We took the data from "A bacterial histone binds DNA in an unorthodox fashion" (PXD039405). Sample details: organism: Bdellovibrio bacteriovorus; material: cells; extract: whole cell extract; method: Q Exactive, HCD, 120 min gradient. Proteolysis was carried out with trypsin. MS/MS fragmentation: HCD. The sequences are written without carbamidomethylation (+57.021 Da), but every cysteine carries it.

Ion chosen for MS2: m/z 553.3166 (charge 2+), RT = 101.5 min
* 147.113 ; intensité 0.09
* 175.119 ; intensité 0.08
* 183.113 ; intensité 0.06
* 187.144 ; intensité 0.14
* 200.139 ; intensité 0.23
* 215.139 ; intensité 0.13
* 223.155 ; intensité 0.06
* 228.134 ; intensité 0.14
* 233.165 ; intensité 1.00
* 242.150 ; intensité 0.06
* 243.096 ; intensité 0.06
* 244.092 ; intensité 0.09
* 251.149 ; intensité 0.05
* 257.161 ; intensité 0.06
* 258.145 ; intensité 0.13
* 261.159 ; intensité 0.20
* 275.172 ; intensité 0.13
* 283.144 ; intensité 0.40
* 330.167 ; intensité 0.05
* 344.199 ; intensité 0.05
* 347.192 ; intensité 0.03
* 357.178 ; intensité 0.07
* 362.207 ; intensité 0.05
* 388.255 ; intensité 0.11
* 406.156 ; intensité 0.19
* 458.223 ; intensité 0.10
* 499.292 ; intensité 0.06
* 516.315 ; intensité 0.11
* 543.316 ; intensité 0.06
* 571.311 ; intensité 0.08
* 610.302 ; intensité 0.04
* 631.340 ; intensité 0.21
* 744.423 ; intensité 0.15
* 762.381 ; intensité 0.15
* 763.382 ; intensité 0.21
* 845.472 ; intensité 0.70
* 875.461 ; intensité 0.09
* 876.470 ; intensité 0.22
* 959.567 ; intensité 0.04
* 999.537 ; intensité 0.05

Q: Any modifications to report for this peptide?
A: No.

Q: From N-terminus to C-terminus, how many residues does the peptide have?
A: It has 9 residues.

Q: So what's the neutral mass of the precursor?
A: A neutral mass of 1104.619 Da follows from (m/z − 1.00728) × 2.

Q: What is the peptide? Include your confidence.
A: FITLDQLQK
Posterior probability: 0.99

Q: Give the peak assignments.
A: 147.113 [y1], 187.144 [int. IT-28], 215.139 [int. IT], 233.165 [a2], 242.150 [int. QL], 244.092 [int. DQ], 257.161 [y2-18], 258.145 [y2-17], 261.159 [b2], 275.172 [y2], 330.167 [int. TLD], 344.199 [b3-18], 357.178 [int. LDQ], 362.207 [b3], 388.255 [y3], 458.223 [int. TLDQ], 499.292 [y4-17], 516.315 [y4], 631.340 [y5], 744.423 [y6], 845.472 [y7]

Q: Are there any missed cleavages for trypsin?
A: Zero.